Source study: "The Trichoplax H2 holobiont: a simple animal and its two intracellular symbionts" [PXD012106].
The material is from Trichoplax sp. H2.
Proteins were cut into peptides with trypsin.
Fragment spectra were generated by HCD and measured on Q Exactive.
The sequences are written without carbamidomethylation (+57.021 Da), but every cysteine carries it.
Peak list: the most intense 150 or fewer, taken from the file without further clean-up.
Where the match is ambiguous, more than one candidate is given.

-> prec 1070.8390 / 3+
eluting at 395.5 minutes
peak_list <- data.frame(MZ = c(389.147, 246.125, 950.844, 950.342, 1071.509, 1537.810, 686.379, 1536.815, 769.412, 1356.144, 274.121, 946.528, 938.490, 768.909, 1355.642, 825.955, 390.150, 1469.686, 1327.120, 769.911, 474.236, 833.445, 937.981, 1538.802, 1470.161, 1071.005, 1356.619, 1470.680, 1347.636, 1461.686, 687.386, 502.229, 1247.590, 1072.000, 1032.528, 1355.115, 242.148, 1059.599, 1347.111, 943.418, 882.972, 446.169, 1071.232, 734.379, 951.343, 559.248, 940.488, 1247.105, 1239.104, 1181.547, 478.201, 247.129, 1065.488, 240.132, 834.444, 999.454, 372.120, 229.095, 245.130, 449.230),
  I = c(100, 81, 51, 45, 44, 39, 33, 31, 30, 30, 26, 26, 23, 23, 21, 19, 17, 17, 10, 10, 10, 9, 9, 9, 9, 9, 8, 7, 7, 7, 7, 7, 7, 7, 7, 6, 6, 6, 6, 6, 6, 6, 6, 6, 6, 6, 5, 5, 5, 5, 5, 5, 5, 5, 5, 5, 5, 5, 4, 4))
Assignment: CLDLGCNSNNNANNLPNEHIIVRPDSIF - 0.90
PTMs: only the fixed ones; Matched intensity: 50%; Bond coverage: 9 of 27; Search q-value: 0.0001; Protein match: VWFC domain-containing protein (TRIADDRAFT_64394, B3SCG0); Position in protein: 1970-1997; Residues the ladder does not order: C1-L2, C6-L15, P16-H19, R23-F28
Fragment matches: b3 at 389.147; a2 at 246.125; y13+i at 1537.810; y13 at 1536.815; y13^2+i at 769.412; b2 at 274.121; y8 at 946.528; y13^2 at 768.909; b3+i at 390.150; y13^2+2i at 769.911; a4 at 474.236; y7 at 833.445; y13+2i at 1538.802; b24-H2O^2 at 1356.619; b4 at 502.229; y9 at 1059.599; int(DLGC) at 446.169; y6 at 734.379; b5 at 559.248; int(PNEH) at 478.201; a2+i at 247.129; y7+i at 834.444